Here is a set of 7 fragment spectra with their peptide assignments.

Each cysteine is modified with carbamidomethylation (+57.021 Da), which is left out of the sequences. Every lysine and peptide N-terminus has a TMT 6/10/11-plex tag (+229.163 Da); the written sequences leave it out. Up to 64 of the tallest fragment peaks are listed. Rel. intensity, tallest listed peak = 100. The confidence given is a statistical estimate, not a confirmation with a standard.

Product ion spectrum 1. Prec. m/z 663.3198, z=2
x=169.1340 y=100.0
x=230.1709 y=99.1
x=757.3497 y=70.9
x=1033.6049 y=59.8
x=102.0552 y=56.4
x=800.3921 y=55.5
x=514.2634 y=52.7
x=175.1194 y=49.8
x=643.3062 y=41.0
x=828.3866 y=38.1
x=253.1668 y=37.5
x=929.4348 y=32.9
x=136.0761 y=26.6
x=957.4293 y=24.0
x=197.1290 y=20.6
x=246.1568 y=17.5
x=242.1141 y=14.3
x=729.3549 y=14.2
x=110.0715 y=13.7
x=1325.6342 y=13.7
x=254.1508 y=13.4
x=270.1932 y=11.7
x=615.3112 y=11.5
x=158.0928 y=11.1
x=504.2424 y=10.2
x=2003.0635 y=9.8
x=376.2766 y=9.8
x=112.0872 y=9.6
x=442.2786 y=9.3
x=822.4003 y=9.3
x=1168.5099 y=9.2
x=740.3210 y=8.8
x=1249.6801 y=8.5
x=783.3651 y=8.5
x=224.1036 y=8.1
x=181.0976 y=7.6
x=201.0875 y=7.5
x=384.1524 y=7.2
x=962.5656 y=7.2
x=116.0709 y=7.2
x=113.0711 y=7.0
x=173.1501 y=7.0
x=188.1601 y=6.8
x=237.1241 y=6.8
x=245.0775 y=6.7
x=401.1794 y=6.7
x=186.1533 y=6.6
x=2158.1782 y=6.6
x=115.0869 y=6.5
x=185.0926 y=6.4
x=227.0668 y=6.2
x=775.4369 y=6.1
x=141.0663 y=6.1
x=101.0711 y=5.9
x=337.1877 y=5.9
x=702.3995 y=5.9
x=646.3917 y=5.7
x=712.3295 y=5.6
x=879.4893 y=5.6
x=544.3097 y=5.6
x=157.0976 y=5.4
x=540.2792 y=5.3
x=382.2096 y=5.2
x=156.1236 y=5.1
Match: AGWYDEEAR
Confidence in the match: strong
Modifications: only the fixed ones
Share of listed intensity explained: 26%
Backbone bonds with an ion: 4 of 8
Source protein: E3 ubiquitin-protein ligase TRIM56 (TRIM56, Q9BRZ2)
Taxon: Homo sapiens
Ion assignments: 102.0552 -> imm. E | 112.0872 -> imm. R-17 | 136.0761 -> imm. Y | 158.0928 -> y1-17 | 175.1194 -> y1 | 230.1709 -> whole tag | 246.1568 -> y2 | 504.2424 -> y4 | 544.3097 -> b3 | 822.4003 -> b5 | 1325.6342 -> precursor

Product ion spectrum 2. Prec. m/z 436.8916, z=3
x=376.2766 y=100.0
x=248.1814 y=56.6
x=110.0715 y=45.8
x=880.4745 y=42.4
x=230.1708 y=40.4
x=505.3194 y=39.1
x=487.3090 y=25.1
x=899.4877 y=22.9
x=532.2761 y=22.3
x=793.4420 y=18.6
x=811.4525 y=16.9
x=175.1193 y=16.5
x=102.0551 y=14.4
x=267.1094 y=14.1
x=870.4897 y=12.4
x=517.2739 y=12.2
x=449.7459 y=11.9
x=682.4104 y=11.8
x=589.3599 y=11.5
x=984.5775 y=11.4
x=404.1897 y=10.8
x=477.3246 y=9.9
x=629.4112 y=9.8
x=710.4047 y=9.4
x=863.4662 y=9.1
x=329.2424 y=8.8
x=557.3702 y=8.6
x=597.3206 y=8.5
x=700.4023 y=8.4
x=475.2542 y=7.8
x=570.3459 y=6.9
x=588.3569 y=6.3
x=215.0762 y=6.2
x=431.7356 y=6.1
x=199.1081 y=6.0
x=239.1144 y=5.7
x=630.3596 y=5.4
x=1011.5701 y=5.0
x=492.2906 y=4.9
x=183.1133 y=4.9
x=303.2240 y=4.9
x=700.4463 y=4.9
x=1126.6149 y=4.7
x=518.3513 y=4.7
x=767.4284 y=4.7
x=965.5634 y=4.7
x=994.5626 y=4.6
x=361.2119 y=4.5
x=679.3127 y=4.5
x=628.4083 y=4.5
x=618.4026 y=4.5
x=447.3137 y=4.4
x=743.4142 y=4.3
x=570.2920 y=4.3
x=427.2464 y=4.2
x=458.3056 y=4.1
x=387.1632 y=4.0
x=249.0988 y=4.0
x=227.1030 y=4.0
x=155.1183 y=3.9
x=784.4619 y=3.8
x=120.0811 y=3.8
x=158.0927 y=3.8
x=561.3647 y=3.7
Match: MNGM(+15.99)LLNDR
Confidence in the match: strong
Modifications: oxidation on M4
Share of listed intensity explained: 17%
Backbone bonds with an ion: 7 of 8
Ion assignments: 158.0927 -> y1-17 | 175.1193 -> y1 | 230.1708 -> whole tag | 361.2119 -> b1 | 387.1632 -> y3-17 | 404.1897 -> y3 | 475.2542 -> b2 | 517.2739 -> y4 | 532.2761 -> b3 | 630.3596 -> y5 | 679.3127 -> b4

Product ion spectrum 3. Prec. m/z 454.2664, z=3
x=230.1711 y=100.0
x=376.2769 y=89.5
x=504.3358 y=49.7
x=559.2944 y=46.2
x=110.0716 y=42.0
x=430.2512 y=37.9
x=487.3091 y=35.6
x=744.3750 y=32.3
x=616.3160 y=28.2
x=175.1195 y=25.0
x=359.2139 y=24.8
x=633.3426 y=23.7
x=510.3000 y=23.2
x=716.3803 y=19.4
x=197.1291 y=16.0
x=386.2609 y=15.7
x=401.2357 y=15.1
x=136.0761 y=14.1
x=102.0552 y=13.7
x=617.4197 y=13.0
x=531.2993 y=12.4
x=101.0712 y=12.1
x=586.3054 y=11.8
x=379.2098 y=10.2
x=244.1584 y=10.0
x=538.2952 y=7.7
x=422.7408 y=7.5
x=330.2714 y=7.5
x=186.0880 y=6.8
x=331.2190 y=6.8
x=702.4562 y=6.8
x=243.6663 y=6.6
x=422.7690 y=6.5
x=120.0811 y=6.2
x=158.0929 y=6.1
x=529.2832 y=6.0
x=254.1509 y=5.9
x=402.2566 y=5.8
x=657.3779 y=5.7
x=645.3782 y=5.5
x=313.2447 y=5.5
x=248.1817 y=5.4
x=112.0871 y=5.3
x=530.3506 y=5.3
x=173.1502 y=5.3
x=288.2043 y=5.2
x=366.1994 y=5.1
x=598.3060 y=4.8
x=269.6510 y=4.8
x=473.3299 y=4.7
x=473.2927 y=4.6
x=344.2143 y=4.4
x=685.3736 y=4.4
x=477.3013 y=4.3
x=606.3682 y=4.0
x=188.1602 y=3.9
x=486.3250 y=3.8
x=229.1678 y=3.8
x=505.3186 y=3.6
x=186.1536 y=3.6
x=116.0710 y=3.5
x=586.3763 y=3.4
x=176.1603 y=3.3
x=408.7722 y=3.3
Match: EAEGQLQK
Confidence in the match: very strong
Modifications: only the fixed ones
Share of listed intensity explained: 60%
Backbone bonds with an ion: 7 of 7
Source protein: Plectin (PLEC, Q15149)
Taxon: Homo sapiens
Ion assignments: 101.0712 -> imm. Q | 102.0552 -> imm. E | 158.0929 -> int(GQ-28) | 186.0880 -> int(GQ) | 230.1711 -> whole tag | 244.1584 -> y2-17^2+ | 331.2190 -> a1 | 359.2139 -> b1 | 376.2769 -> y1 | 402.2566 -> a2 | 430.2512 -> b2 | 486.3250 -> y2-18 | 487.3091 -> y2-17 | 504.3358 -> y2 | 531.2993 -> a3 | 559.2944 -> b3 | 598.3060 -> b4-18 | 616.3160 -> b4 | 617.4197 -> y3 | 716.3803 -> a5 | 744.3750 -> b5

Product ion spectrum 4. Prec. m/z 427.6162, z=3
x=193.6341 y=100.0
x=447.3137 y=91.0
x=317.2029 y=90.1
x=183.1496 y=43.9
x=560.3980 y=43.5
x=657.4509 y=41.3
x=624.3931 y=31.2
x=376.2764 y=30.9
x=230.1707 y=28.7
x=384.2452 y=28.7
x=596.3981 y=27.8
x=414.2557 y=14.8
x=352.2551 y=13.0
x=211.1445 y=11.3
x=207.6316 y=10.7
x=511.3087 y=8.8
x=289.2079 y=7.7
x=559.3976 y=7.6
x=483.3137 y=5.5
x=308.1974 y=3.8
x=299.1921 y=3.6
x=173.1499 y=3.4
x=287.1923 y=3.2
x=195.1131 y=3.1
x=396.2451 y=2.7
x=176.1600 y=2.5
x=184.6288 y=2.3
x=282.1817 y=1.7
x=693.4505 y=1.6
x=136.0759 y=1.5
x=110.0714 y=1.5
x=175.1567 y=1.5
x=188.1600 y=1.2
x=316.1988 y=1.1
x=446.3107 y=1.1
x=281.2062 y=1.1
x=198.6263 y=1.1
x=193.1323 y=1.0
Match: SPPIPLAK
Confidence in the match: very strong
Modifications: only the fixed ones
Share of listed intensity explained: 72%
Backbone bonds with an ion: 7 of 7
Source protein: Protein disulfide-isomerase A4 (PDIA4, P13667)
Taxon: Homo sapiens
Ion assignments: 183.1496 -> int(PI-28) | 195.1131 -> int(PP) | 211.1445 -> int(PI) | 230.1707 -> whole tag | 282.1817 -> int(PLA) | 289.2079 -> a1 | 308.1974 -> int(PPI) | 317.2029 -> b1 | 376.2764 -> y1 | 396.2451 -> b2-18 | 414.2557 -> b2 | 447.3137 -> y2 | 483.3137 -> a3 | 511.3087 -> b3 | 560.3980 -> y3 | 596.3981 -> a4 | 624.3931 -> b4 | 657.4509 -> y4

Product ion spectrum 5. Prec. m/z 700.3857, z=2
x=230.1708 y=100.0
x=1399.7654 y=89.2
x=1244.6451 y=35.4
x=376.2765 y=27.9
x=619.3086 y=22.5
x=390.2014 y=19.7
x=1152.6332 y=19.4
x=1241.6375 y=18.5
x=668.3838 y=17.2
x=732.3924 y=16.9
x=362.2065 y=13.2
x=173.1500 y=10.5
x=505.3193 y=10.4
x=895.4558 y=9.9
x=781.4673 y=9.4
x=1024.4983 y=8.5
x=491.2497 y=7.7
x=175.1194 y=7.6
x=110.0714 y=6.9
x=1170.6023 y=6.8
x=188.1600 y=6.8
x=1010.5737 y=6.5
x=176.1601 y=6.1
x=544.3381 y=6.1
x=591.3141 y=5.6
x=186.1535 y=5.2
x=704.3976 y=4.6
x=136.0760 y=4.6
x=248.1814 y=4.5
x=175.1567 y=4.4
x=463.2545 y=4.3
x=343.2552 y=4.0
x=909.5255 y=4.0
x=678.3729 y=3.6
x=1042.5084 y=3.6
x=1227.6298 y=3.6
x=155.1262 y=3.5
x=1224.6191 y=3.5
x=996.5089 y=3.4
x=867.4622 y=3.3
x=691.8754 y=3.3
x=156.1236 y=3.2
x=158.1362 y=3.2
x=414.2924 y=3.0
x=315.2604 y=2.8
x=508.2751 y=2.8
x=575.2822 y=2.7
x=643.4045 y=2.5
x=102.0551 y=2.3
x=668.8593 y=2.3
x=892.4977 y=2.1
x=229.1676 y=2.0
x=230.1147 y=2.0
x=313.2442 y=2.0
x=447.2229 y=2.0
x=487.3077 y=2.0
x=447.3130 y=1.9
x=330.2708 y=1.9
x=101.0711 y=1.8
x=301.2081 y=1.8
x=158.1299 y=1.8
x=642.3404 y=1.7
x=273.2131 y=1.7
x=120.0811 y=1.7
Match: CTQLYEK
Confidence in the match: very strong
Modifications: only the fixed ones
Share of listed intensity explained: 66%
Backbone bonds with an ion: 6 of 6
Source protein: Histone-lysine N-methyltransferase 2B (KMT2B, Q9UMN6)
Taxon: Homo sapiens
Ion assignments: 101.0711 -> imm. Q | 102.0551 -> imm. E | 136.0760 -> imm. Y | 230.1708 -> whole tag | 362.2065 -> a1 | 376.2765 -> y1 | 390.2014 -> b1 | 463.2545 -> a2 | 487.3077 -> y2-18 | 491.2497 -> b2 | 505.3193 -> y2 | 591.3141 -> a3 | 619.3086 -> b3 | 668.3838 -> y3 | 691.8754 -> precursor-17^2+ | 704.3976 -> a4 | 732.3924 -> b4 | 781.4673 -> y4 | 867.4622 -> a5 | 892.4977 -> y5-17 | 895.4558 -> b5 | 909.5255 -> y5 | 996.5089 -> a6 | 1010.5737 -> y6 | 1024.4983 -> b6 | 1399.7654 -> precursor

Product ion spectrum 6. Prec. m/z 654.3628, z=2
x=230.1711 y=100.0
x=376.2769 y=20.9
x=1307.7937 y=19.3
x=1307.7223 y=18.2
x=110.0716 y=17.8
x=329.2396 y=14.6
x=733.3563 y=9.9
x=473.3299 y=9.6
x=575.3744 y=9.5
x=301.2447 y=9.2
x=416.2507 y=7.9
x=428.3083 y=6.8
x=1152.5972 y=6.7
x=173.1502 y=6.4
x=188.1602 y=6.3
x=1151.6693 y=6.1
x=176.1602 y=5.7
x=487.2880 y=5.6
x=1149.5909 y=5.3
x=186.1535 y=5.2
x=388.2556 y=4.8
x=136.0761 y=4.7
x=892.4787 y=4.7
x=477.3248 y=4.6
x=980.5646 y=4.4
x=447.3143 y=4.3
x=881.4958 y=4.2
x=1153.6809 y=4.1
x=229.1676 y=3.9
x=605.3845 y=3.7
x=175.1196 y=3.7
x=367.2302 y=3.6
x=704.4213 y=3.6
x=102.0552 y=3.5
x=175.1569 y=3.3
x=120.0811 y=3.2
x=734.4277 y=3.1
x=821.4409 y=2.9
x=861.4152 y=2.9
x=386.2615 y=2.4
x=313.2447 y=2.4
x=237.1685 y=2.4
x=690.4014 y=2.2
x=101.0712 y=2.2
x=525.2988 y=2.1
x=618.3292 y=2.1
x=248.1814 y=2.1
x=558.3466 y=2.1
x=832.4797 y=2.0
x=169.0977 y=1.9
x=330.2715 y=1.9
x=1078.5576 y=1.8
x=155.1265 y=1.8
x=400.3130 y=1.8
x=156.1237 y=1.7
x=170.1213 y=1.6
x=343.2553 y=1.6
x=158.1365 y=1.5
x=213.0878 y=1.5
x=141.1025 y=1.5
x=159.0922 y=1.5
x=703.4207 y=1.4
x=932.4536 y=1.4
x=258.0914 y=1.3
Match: WAMDQAK
Confidence in the match: very strong
Modifications: only the fixed ones
Share of listed intensity explained: 49%
Backbone bonds with an ion: 6 of 6
Source protein: Heparan sulfate 2-O-sulfotransferase 1 (HS2ST1, Q7LGA3)
Taxon: Homo sapiens
Ion assignments: 101.0712 -> imm. Q | 159.0922 -> imm. W | 230.1711 -> whole tag | 376.2769 -> y1 | 388.2556 -> a1 | 416.2507 -> b1 | 447.3143 -> y2 | 487.2880 -> b2 | 558.3466 -> y3-17 | 575.3744 -> y3 | 618.3292 -> b3 | 690.4014 -> y4 | 733.3563 -> b4 | 821.4409 -> y5 | 861.4152 -> b5 | 892.4787 -> y6 | 932.4536 -> b6 | 1307.7223 -> precursor

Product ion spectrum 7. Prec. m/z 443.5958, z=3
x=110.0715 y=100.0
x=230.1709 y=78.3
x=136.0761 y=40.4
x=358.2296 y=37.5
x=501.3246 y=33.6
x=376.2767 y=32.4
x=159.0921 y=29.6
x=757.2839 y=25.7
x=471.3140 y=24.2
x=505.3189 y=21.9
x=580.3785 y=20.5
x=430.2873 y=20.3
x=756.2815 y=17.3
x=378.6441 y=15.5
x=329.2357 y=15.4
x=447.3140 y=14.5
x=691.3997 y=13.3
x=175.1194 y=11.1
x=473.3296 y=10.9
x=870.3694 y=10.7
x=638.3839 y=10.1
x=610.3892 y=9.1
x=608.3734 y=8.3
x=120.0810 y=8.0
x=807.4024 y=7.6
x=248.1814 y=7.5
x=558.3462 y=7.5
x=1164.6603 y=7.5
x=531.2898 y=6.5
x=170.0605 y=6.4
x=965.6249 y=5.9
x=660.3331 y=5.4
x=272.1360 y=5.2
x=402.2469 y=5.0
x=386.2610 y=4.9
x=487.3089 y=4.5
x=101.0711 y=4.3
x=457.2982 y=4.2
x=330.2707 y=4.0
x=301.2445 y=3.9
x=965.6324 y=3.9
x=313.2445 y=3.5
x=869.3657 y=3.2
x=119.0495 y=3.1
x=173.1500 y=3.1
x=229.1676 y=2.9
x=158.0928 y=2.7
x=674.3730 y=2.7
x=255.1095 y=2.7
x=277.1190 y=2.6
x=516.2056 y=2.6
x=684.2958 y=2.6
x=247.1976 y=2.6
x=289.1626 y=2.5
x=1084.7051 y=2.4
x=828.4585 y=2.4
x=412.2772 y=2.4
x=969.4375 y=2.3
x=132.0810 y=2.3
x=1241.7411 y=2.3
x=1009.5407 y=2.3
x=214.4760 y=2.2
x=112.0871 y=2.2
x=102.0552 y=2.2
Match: VTAHWEK
Confidence in the match: very strong
Modifications: only the fixed ones
Share of listed intensity explained: 52%
Backbone bonds with an ion: 6 of 6
Source protein: Leucine-rich repeat and WD repeat-containing protein 1 (LRWD1, Q9UFC0)
Taxon: Homo sapiens
Ion assignments: 102.0552 -> imm. E | 110.0715 -> imm. H | 159.0921 -> imm. W | 230.1709 -> whole tag | 301.2445 -> a1 | 329.2357 -> b1 | 376.2767 -> y1 | 412.2772 -> b2-18 | 430.2873 -> b2 | 473.3296 -> a3 | 487.3089 -> y2-18 | 501.3246 -> b3 | 505.3189 -> y2 | 610.3892 -> a4 | 638.3839 -> b4 | 674.3730 -> y3-17 | 691.3997 -> y3 | 828.4585 -> y4

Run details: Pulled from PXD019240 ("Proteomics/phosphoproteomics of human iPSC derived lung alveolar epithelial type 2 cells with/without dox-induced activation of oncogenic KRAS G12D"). The origin of the sample is Homo sapiens. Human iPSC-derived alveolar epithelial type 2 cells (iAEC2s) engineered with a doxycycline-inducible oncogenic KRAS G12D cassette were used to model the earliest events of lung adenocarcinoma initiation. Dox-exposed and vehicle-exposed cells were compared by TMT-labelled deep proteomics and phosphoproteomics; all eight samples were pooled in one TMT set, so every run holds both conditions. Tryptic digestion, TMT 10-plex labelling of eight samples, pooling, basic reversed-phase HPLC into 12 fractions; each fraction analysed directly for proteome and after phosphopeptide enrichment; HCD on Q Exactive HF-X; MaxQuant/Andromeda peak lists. Digest: trypsin. The mass spectrometer used for acquisition was Q Exactive HF-X. Peaks come from MaxQuant's processed lists, in which most multiply charged fragments are given as 1+.